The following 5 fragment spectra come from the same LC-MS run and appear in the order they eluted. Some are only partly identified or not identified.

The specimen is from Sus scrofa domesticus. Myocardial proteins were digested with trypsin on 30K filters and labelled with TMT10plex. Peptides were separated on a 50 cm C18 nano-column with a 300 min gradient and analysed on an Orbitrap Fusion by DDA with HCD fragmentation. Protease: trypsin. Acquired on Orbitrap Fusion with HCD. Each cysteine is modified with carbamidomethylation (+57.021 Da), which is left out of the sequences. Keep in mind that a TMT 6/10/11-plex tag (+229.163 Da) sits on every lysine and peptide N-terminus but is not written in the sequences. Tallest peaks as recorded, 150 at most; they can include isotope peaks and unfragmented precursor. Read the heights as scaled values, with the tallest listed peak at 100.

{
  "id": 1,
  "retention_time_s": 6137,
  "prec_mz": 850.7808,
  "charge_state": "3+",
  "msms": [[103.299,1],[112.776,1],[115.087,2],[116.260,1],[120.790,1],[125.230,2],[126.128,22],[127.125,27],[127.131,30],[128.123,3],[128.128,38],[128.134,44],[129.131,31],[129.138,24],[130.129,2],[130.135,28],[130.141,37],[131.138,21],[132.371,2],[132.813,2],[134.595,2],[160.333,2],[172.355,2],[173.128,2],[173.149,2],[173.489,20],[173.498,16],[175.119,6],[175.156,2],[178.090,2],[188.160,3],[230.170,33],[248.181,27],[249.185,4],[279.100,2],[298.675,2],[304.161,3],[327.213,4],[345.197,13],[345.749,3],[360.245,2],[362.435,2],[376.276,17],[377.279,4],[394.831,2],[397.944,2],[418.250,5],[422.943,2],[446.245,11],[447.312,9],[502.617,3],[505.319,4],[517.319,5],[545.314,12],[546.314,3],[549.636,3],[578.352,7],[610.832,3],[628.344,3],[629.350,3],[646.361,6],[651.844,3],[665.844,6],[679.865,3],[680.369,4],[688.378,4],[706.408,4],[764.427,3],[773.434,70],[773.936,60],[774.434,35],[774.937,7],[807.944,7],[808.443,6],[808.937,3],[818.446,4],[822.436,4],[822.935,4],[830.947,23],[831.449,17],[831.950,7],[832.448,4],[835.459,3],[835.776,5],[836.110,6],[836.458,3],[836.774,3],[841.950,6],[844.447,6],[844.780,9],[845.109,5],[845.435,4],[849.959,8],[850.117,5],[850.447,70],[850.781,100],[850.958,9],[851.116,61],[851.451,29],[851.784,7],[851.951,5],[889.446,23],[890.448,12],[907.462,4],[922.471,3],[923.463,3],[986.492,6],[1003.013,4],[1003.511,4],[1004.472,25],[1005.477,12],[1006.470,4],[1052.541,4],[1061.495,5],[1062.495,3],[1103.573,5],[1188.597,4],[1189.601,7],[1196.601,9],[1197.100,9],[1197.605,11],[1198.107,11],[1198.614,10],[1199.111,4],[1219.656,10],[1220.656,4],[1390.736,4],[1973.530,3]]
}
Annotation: 376.276 is y1 | 447.312 is y2 | 578.352 is y3 | 706.408 is y4 | 835.459 is y5 | 1219.656 is y9 | 688.378 is y10(2+) | 773.434 is y12(2+) | 830.947 is y13(2+) | 1003.013 is y16(2+) | 1052.541 is y17(2+) | 345.197 is b1 | 446.245 is b2 | 545.314 is b3 | 646.361 is b4 | 889.446 is b6 | 1004.472 is b7 | 1061.495 is b8 | 665.844 is b10(2+) | 922.471 is b15(2+) | 986.492 is b16(2+) | 679.865 is y10-NH3(2+) | 764.427 is y12-H2O(2+) | 822.436 is y13-NH3(2+) | 628.344 is b4-H2O | 418.250 is a2 | 517.319 is a3 | 844.447 is parent-H2O(3+) | 850.447 is parent(3+) | 327.213 is internal-GIR | 230.170 is intact tag | 126.128 is reporter | 127.125 is reporter | 127.131 is reporter | 128.123 is reporter | 128.128 is reporter | 128.134 is reporter | 129.131 is reporter | 129.138 is reporter | 130.129 is reporter | 130.135 is reporter | 130.141 is reporter | 131.138 is reporter | 377.279 is y1 isotope | 546.314 is b3 isotope | 629.350 is b4-H2O isotope | 680.369 is y10-NH3(2+) isotope | 773.936 is y12(2+) isotope | 774.434 is y12(2+) 2nd isotope | 774.937 is y12(2+) 3rd isotope | 822.935 is y13-NH3(2+) isotope | 831.449 is y13(2+) isotope | 831.950 is y13(2+) 2nd isotope | 832.448 is y13(2+) 3rd isotope | 836.458 is y5 isotope | 844.780 is parent-H2O(3+) isotope | 845.109 is parent-H2O(3+) 2nd isotope | 850.781 is parent(3+) isotope | 851.116 is parent(3+) 2nd isotope | 851.451 is parent(3+) 3rd isotope | 890.448 is b6 isotope | 1003.511 is y16(2+) isotope | 1005.477 is b7 isotope | 1062.495 is b8 isotope | 1220.656 is y9 isotope
Matches:
1) DTVTQDN[+0.9840]GIRPSSLEQMAK isolated at M+1 [fairly high]
Explained intensity: 78% | Cleavages seen: 14 of 18 | Measured neutral mass: 2549.321 Da (M+1 peak)

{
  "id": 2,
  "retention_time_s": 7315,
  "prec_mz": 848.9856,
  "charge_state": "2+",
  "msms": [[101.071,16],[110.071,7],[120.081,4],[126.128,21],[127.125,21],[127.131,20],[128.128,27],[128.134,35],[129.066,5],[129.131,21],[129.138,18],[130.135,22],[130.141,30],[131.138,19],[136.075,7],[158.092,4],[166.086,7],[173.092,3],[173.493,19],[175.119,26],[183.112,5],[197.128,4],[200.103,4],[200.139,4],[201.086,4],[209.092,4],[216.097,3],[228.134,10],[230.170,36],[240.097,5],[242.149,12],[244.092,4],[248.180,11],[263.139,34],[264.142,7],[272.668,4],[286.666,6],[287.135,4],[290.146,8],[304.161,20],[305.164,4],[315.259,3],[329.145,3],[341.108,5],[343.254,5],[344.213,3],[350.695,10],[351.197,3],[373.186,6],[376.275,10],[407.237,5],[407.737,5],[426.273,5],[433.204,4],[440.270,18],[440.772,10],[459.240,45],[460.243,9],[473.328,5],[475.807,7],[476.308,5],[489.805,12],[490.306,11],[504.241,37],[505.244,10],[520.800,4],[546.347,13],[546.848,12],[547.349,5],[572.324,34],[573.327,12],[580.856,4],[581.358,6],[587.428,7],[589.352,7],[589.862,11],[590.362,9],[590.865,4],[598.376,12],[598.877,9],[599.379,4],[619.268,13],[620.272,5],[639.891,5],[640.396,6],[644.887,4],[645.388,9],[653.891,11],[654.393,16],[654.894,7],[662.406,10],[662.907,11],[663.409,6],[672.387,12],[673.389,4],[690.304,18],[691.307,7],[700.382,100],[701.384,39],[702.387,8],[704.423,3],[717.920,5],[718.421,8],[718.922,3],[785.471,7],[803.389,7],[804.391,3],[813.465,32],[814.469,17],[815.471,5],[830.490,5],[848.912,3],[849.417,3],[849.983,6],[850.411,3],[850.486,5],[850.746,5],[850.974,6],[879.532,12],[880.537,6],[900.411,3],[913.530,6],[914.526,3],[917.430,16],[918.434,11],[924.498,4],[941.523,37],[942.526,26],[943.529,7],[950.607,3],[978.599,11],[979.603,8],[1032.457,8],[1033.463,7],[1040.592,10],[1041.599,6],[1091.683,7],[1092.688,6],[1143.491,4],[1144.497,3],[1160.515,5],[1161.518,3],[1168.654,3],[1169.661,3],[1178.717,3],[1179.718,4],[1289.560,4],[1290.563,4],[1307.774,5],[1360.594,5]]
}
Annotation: 166.086 is y1 | 263.139 is y2 | 587.428 is b1 | 879.532 is b3 | 978.599 is b4 | 1091.683 is b5 | 546.347 is b5(2+) | 1178.717 is b6 | 589.862 is b6(2+) | 653.891 is b7(2+) | 717.920 is b8(2+) | 373.186 is y3-H2O | 580.856 is b6-H2O(2+) | 644.887 is b7-H2O(2+) | 950.607 is a4 | 101.071 is imm. Q | 120.081 is imm. F | 136.075 is imm. Y | 230.170 is intact tag | 126.128 is reporter | 127.125 is reporter | 127.131 is reporter | 128.128 is reporter | 128.134 is reporter | 129.131 is reporter | 129.138 is reporter | 130.135 is reporter | 130.141 is reporter | 131.138 is reporter | 264.142 is y2 isotope | 546.848 is b5(2+) isotope | 547.349 is b5(2+) 2nd isotope | 590.362 is b6(2+) isotope | 590.865 is b6(2+) 2nd isotope | 654.393 is b7(2+) isotope | 654.894 is b7(2+) 2nd isotope | 718.421 is b8(2+) isotope | 718.922 is b8(2+) 2nd isotope | 880.537 is b3 isotope | 979.603 is b4 isotope | 1092.688 is b5 isotope | 1179.718 is b6 isotope
Matches:
1) KYEVLSQQPF [high]
Precursor mass error: -2.1 ppm | Explained intensity: 34% | Cleavages seen: 8 of 9 | Measured neutral mass: 1695.957 Da | Termini: one end was not made by the enzyme

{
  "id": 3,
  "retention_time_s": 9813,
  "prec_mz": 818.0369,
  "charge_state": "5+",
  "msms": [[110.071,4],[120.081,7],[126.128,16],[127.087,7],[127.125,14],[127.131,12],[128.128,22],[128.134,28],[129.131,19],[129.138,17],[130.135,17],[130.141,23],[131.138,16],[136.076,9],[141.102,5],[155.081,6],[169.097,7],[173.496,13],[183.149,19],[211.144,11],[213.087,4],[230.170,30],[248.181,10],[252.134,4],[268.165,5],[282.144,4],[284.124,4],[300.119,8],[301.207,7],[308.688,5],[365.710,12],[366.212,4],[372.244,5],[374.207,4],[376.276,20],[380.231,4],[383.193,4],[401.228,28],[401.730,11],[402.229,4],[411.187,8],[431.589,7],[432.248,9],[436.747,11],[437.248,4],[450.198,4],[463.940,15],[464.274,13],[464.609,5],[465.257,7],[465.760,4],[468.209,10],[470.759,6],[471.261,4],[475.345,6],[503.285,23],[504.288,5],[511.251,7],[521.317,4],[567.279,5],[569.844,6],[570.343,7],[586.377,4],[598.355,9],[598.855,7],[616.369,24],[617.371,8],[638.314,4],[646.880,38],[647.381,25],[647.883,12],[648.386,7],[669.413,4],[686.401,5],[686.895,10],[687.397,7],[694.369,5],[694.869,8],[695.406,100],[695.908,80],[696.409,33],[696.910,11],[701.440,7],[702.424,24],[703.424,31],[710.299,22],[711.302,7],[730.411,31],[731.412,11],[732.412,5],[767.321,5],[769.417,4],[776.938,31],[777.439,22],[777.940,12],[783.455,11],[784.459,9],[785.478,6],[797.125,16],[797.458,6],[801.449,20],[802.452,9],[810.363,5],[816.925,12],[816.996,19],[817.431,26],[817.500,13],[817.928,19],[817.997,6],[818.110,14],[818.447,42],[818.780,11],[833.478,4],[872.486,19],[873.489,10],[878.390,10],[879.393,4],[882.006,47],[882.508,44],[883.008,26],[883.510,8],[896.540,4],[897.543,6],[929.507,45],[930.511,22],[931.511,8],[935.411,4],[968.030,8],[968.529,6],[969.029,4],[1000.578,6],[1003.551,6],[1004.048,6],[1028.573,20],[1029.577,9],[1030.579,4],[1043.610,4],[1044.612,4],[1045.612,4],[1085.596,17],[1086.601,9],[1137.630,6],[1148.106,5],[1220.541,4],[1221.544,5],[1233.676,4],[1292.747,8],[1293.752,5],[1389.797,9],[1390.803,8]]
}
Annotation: 376.276 is y1 | 475.345 is y2 | 701.440 is y4 | 521.317 is y7(2+) | 569.844 is y8(2+) | 380.231 is y8(3+) | 598.355 is y9(2+) | 1292.747 is y10 | 646.880 is y10(2+) | 431.589 is y10(3+) | 1389.797 is y11 | 695.406 is y11(2+) | 463.940 is y11(3+) | 776.938 is y12(2+) | 833.478 is y13(2+) | 882.006 is y14(2+) | 968.030 is y16(2+) | 1003.551 is y17(2+) | 301.207 is b1 | 432.248 is b2 | 503.285 is b3 | 616.369 is b4 | 730.411 is b5 | 801.449 is b6 | 872.486 is b7 | 929.507 is b8 | 1028.573 is b9 | 1085.596 is b10 | 586.377 is y3-H2O | 686.401 is y11-H2O(2+) | 686.895 is y11-NH3(2+) | 1000.578 is a9 | 817.431 is parent(5+) | 127.087 is internal-PG-CO | 141.102 is internal-PA-CO | 155.081 is internal-PG | 169.097 is internal-PA | 183.149 is internal-PI-CO | 211.144 is internal-PI | 213.087 is internal-DP | 252.134 is internal-PPG | 268.165 is internal-PAV | 282.144 is internal-PPS | 284.124 is internal-DPA | 300.119 is internal-PSD | 374.207 is internal-PIY | 383.193 is internal-DPAV | 411.187 is internal-PSEP | 468.209 is internal-PSDPA | 471.261 is internal-PIYP | 511.251 is internal-PAVAGD | 567.279 is internal-PSDPAV | 136.076 is imm. Y | 230.170 is intact tag | 126.128 is reporter | 127.125 is reporter | 127.131 is reporter | 128.128 is reporter | 128.134 is reporter | 129.131 is reporter | 129.138 is reporter | 130.135 is reporter | 130.141 is reporter | 131.138 is reporter | 464.274 is y11(3+) isotope | 464.609 is y11(3+) 2nd isotope | 504.288 is b3 isotope | 570.343 is y8(2+) isotope | 598.855 is y9(2+) isotope | 617.371 is b4 isotope | 647.381 is y10(2+) isotope | 647.883 is y10(2+) 2nd isotope | 648.386 is y10(2+) 3rd isotope | 687.397 is y11-NH3(2+) isotope | 695.908 is y11(2+) isotope | 696.409 is y11(2+) 2nd isotope | 696.910 is y11(2+) 3rd isotope | 731.412 is b5 isotope | 732.412 is b5 2nd isotope | 777.439 is y12(2+) isotope | 777.940 is y12(2+) 2nd isotope | 802.452 is b6 isotope | 873.489 is b7 isotope | 882.508 is y14(2+) isotope | 883.008 is y14(2+) 2nd isotope | 883.510 is y14(2+) 3rd isotope | 930.511 is b8 isotope | 931.511 is b8 2nd isotope | 968.529 is y16(2+) isotope | 969.029 is y16(2+) 2nd isotope | 1004.048 is y17(2+) isotope | 1029.577 is b9 isotope | 1030.579 is b9 2nd isotope | 1086.601 is b10 isotope | 1293.752 is y10 isotope | 1390.803 is y11 isotope
Matches:
1) AMAINAAGVGP[+15.9949]PSEPSDPAVAGDPIYPPGPPSRPEVK isolated at M+3 [very low]
2) AMAINAAGVGPP[+15.9949]SEPSDPAVAGDPIYPPGPPSRPEVK isolated at M+3 [very low]
3) AMAINAAGVGPPSEP[+15.9949]SDPAVAGDPIYPPGPPSRPEVK isolated at M+3 [very low]
4) AMAINAAGVGPPSEPSDP[+15.9949]AVAGDPIYPPGPPSRPEVK isolated at M+3 [very low]
Same sequence; the site is what is uncertain.
Measured neutral mass: 4085.148 Da (M+3 peak)

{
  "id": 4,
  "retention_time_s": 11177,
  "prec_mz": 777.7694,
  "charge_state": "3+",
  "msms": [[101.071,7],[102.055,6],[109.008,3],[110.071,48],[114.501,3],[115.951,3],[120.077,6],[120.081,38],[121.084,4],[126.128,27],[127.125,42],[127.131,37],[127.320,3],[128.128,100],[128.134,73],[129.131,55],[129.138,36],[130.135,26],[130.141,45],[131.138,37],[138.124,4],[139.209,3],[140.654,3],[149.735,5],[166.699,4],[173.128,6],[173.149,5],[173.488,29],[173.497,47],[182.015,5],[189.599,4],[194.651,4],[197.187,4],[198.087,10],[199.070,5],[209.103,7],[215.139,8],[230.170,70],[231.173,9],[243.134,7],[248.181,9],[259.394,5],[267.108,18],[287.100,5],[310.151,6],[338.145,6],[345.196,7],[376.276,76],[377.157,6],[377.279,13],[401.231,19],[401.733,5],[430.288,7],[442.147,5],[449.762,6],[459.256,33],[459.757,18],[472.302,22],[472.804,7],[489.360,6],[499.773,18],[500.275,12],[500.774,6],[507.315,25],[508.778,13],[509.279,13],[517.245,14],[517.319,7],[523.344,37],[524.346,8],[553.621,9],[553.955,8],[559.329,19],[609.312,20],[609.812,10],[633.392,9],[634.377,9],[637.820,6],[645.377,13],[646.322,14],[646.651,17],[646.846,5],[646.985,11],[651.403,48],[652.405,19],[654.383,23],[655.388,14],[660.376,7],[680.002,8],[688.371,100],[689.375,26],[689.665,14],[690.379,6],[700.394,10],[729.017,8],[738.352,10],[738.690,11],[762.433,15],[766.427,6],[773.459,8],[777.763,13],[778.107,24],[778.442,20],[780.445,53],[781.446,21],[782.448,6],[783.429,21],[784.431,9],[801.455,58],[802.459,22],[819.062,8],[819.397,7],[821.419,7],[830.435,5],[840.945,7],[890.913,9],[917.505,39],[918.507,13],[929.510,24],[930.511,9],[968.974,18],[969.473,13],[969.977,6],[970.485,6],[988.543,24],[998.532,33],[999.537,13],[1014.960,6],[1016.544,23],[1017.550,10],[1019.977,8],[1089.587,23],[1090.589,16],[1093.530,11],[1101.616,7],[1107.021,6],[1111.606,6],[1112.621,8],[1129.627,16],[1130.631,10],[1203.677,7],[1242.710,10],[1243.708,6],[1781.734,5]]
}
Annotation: 376.276 is y1 | 523.344 is y2 | 651.403 is y3 | 780.445 is y4 | 917.505 is y5 | 459.256 is y5(2+) | 988.543 is y6 | 1089.587 is y7 | 430.288 is b2 | 559.329 is b3 | 688.371 is b4 | 801.455 is b5 | 929.510 is b6 | 1016.544 is b7 | 1129.627 is b8 | 1242.710 is b9 | 840.945 is b13(2+) | 633.392 is y3-H2O | 634.377 is y3-NH3 | 762.433 is y4-H2O | 998.532 is b7-H2O | 660.376 is a4 | 773.459 is a5 | 209.103 is internal-AH | 215.139 is internal-IT | 243.134 is internal-IE | 267.108 is internal-HE | 310.151 is internal-TAH | 338.145 is internal-AHE | 101.071 is imm. Q | 102.055 is imm. E | 110.071 is imm. H | 120.081 is imm. F | 230.170 is intact tag | 126.128 is reporter | 127.125 is reporter | 127.131 is reporter | 128.128 is reporter | 128.134 is reporter | 129.131 is reporter | 129.138 is reporter | 130.135 is reporter | 130.141 is reporter | 131.138 is reporter | 121.084 is imm. F isotope | 231.173 is intact tag isotope | 377.279 is y1 isotope | 459.757 is y5(2+) isotope | 524.346 is y2 isotope | 652.405 is y3 isotope | 689.375 is b4 isotope | 690.379 is b4 2nd isotope | 781.446 is y4 isotope | 782.448 is y4 2nd isotope | 802.459 is b5 isotope | 918.507 is y5 isotope | 930.511 is b6 isotope | 999.537 is b7-H2O isotope | 1017.550 is b7 isotope | 1090.589 is y7 isotope | 1130.631 is b8 isotope | 1243.708 is b9 isotope
Matches:
1) SIEEIQSLITAHEQFK [high]
Precursor mass error: -1.0 ppm | Explained intensity: 66% | Cleavages seen: 14 of 15 | Measured neutral mass: 2330.286 Da | Termini: one end was not made by the enzyme

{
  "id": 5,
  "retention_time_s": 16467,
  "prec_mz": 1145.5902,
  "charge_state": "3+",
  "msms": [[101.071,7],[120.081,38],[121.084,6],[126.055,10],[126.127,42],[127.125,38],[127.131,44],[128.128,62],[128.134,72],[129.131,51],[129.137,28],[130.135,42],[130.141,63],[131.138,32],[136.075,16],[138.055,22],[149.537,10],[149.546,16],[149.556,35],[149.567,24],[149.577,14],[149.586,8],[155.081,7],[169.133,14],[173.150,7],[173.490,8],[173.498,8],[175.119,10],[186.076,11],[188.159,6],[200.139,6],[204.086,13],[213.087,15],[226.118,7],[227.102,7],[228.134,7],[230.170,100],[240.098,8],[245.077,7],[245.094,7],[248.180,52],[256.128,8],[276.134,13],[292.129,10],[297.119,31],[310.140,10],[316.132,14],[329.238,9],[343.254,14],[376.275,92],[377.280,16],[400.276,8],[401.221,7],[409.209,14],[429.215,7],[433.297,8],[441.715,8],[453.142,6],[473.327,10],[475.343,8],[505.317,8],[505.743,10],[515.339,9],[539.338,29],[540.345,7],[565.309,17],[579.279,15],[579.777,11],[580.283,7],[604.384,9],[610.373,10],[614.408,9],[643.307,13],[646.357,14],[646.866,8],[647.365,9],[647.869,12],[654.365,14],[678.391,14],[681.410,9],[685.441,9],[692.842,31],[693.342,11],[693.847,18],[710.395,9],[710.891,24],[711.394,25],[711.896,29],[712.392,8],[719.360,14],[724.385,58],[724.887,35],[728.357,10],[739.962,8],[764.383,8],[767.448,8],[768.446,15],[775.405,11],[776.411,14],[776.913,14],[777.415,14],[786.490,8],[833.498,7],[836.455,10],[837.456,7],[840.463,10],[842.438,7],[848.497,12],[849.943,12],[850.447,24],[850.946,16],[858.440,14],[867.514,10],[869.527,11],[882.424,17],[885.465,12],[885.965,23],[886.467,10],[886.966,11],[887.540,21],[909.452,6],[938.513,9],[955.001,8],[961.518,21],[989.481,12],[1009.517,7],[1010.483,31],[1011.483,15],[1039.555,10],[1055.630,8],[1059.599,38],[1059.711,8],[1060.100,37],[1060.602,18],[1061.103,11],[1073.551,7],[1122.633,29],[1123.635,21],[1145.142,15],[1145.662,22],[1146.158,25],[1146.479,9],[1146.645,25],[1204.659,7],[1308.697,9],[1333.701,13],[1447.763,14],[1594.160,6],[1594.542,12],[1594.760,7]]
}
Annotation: 376.275 is y1 | 610.373 is y3 | 681.410 is y4 | 768.446 is y5 | 867.514 is y6 | 1122.633 is y9 | 1308.697 is y11 | 711.394 is y12(2+) | 719.360 is b4 | 882.424 is b5 | 1010.483 is b6 | 101.071 is imm. Q | 120.081 is imm. F | 136.075 is imm. Y | 230.170 is intact tag | 126.127 is reporter | 127.125 is reporter | 127.131 is reporter | 128.128 is reporter | 128.134 is reporter | 129.131 is reporter | 129.137 is reporter | 130.135 is reporter | 130.141 is reporter | 131.138 is reporter | 121.084 is imm. F isotope | 377.280 is y1 isotope | 711.896 is y12(2+) isotope | 712.392 is y12(2+) 2nd isotope | 1011.483 is b6 isotope | 1123.635 is y9 isotope
Matches:
1) ENM[+15.9949]VYQFQVAAMNIAGLGEPSAVSASFK isolated at M+1 [fairly high]
Explained intensity: 38% | Cleavages seen: 11 of 27 | Measured neutral mass: 3433.749 Da (M+1 peak)